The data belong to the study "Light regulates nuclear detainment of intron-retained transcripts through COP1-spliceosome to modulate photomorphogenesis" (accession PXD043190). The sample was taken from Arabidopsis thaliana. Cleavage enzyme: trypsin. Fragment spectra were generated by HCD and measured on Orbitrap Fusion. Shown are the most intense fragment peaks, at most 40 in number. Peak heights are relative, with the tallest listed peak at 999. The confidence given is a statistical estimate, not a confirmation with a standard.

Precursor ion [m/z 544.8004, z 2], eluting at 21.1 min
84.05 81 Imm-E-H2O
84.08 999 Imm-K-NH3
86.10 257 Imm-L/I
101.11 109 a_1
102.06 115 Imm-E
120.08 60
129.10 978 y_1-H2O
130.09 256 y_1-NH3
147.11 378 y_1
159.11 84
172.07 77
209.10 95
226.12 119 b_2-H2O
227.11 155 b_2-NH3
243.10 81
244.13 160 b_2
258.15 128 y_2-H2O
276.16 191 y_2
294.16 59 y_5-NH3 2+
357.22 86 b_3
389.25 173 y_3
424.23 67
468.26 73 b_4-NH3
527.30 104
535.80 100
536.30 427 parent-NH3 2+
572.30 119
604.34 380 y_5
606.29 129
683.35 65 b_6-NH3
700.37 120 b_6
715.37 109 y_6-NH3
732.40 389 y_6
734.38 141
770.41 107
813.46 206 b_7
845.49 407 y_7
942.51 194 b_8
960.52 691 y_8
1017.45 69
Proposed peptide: KDIQSQLEK (prob. 0.99)
PTMs: none
Calculated mass: 1087.5873 Da
Error: -1.0 ppm
Share of listed intensity explained: 86%
Cleavages seen: 7 of 8
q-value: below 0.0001
Measured neutral mass: 1087.586 Da